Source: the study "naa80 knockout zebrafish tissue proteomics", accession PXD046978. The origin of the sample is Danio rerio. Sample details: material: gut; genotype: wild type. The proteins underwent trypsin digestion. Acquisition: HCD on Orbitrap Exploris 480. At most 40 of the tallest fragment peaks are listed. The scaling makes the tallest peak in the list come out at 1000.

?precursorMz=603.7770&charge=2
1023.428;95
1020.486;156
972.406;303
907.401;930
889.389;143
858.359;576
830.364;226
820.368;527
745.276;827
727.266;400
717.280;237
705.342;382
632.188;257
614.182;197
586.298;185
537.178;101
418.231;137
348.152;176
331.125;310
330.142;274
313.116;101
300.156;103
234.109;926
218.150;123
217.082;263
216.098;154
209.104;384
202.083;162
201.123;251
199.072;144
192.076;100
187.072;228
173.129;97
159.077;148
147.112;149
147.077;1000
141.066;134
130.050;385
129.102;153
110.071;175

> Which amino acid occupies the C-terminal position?
Lysine, K.

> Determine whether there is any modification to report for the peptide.
Modifications to report: none.

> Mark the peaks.
m/z 147.112: y_1 +K
m/z 218.150: y_2 +A
m/z 418.231: y_4 +AE
m/z 705.342: y_7 +TGE
m/z 820.368: y_8 +D
m/z 907.401: y_9 +S
m/z 1020.486: y_10 +L
m/z 187.072: b_2 +AD
m/z 300.156: b_3 +L
m/z 129.102: y_1-H2O
m/z 201.123: y_2-NH3
m/z 889.389: y_9-H2O
m/z 159.077: a_2

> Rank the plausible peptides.
ADLSDTGEAEAK
Assignment confidence: very strong

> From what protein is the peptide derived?
Phosphoglycerate mutase (pgam1b, B8A4H6), residues 28 to 39.

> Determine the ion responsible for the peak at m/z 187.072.
m/z 187.072 is identified as b_2, representing the first 2 residues (AD), charge 1+.